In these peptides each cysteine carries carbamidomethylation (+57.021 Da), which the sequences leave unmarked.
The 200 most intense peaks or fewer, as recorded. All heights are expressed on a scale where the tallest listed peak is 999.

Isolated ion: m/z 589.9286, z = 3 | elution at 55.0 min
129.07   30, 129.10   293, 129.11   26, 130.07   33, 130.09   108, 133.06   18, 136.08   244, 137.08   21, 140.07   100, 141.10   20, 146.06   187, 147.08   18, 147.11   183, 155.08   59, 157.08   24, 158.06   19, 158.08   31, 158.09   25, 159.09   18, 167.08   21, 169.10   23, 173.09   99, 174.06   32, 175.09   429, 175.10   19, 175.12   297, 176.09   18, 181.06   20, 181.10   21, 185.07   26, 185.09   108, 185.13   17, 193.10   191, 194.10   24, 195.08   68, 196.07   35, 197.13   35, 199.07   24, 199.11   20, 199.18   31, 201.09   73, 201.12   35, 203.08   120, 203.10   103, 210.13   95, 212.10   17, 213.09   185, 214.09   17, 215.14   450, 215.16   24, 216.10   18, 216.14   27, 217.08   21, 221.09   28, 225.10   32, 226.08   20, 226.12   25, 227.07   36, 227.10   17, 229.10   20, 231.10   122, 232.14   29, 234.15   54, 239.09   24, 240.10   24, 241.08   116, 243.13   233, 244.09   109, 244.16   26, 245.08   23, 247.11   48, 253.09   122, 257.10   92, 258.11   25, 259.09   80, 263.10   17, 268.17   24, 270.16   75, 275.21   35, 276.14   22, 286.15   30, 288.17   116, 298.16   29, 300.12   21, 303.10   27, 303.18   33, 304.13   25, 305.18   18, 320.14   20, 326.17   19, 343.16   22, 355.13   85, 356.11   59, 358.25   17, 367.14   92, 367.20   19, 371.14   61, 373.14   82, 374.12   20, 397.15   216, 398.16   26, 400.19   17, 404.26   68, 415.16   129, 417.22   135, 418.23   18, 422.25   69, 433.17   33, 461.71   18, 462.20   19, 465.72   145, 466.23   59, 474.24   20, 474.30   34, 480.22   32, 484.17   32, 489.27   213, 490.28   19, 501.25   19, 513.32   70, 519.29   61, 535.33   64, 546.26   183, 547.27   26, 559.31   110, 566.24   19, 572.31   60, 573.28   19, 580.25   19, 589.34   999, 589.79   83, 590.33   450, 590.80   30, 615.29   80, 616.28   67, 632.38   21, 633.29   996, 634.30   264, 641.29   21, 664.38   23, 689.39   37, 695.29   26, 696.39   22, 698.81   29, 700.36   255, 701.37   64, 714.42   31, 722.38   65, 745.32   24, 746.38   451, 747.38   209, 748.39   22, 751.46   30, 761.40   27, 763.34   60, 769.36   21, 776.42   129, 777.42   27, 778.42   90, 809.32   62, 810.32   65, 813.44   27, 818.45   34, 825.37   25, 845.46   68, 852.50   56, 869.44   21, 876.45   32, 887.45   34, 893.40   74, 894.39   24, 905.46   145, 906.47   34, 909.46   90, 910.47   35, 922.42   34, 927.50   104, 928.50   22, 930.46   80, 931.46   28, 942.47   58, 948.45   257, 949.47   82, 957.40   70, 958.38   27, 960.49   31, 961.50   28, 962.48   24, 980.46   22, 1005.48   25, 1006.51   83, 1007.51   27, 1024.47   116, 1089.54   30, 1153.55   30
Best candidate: LEEDQEDMNELM[+15.9949]KK (prob. 90%)
Modifications: oxidation on M12; Elemental formula: C71H118N18O30S2; Calculated monoisotopic mass: 1766.7703 Da; Precursor mass error: -3.6 ppm; Share of listed intensity explained: 14%; Backbone bonds with an ion: 12 of 13; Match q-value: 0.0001; Protein match: Unconventional myosin-XVIIIa (Myo18a, Q9JMH9); Precursor neutral mass: 1766.764 Da; Residues the ladder does not order: L1-E2
Peak assignments:
| m/z | ion |
|---|---|
| 129.10 | y1-H2O |
| 130.09 | y1-NH3 |
| 147.11 | y1 |
| 215.14 | a2 |
| 216.14 | a2 isotope |
| 243.13 | b2 |
| 268.17 | y4^2 |
| 275.21 | y2 |
| 358.25 | y3-CH4SO |
| 422.25 | y3 |
| 535.33 | y4 |
| 641.29 | y10^2 |
| 664.38 | y5 |
| 698.81 | y11^2 |
| 714.42 | y6-CH4SO |
| 761.40 | y6-NH3 |
| 763.34 | y12^2 |
| 778.42 | y6 |
| 845.46 | y7-CH4SO |
| 909.46 | y7 |
| 910.47 | y7 isotope |
| 960.49 | y8-CH4SO |
| 1024.47 | y8 |
| 1089.54 | y9-CH4SO |
| 1153.55 | y9 |

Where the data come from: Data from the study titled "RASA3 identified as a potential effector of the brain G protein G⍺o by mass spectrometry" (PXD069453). The material is from Mus musculus. Sample conditions: material: whole brain lysate immunoprecipitate; treatment: control IgG IP; extract: gel plug in-gel tryptic digest. Protease: trypsin. Mass spectrometer used: Q Exactive Plus.